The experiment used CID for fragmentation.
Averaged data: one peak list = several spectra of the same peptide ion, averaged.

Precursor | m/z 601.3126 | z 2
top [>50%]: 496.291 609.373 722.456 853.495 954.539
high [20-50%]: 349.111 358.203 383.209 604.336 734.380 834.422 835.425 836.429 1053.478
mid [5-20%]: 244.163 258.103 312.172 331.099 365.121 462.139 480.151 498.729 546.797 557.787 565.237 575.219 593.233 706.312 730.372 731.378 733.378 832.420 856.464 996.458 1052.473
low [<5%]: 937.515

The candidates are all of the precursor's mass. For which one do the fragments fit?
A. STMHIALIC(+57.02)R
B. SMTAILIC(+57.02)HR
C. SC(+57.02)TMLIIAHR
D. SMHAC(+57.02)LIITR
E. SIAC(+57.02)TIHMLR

Option C.

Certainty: 99%
Fragment assignments:
- y2, 312.172
- b3-H2O, 331.099
- b3, 349.111
- y3, 383.209
- b4-H2O, 462.139
- b4, 480.151
- y4, 496.291
- y9++, 557.787
- a5, 565.237
- b5-H2O, 575.219
- b5, 593.233
- y5, 609.373
- b6, 706.312
- y6, 722.456
- y7, 853.495
- y8-NH3, 937.515
- y8, 954.539